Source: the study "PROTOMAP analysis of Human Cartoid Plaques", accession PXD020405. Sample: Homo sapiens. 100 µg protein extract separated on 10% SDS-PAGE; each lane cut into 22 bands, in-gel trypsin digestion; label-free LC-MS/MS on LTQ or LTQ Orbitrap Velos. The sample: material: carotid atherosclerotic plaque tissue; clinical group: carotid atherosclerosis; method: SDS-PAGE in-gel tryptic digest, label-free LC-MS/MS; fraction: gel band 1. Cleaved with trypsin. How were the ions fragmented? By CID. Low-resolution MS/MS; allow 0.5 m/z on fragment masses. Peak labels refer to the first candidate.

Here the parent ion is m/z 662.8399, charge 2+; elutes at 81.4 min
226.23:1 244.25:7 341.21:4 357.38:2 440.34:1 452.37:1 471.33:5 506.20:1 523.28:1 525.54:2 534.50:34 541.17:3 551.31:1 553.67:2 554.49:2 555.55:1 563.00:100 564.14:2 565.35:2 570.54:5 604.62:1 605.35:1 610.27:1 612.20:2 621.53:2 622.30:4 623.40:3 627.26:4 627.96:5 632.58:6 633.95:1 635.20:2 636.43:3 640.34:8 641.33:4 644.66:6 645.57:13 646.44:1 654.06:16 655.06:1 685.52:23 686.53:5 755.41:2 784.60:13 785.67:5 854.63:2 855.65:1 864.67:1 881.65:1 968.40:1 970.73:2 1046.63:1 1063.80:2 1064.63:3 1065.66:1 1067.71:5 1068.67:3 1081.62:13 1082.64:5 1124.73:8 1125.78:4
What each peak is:
  244.25 y(2)
  357.38 y(3)
  471.33 y(4)
  570.54 y(5)
  685.52 y(6)
  784.60 y(7)
  1067.71 y(9)
  534.50 y(9)^2
  1124.73 y(10)
  563.00 y(10)^2
  640.34 b(6)
  755.41 b(7)
  854.63 b(8)
  1081.62 b(10)
  622.30 b(6)-18
  1064.63 b(10)-17
  654.06 parent-18^2
  641.33 b(6) isotope
  686.53 y(6) isotope
  785.67 y(7) isotope
  855.65 b(8) isotope
  1065.66 b(10)-17 isotope
  1068.67 y(9) isotope
  1082.64 b(10) isotope
  1125.78 y(10) isotope
Assignment: AEGPE[+57.0215]VDVNLPK (fairly confident, 90%)
Molecular formula: C57H93N15O21 | Theoretical neutral mass: 1323.6670 Da | Error: -1.4 ppm | Cleavages seen: 8 of 11 | Order not shown by the fragments: A1-E2, P4-E5, P11-K12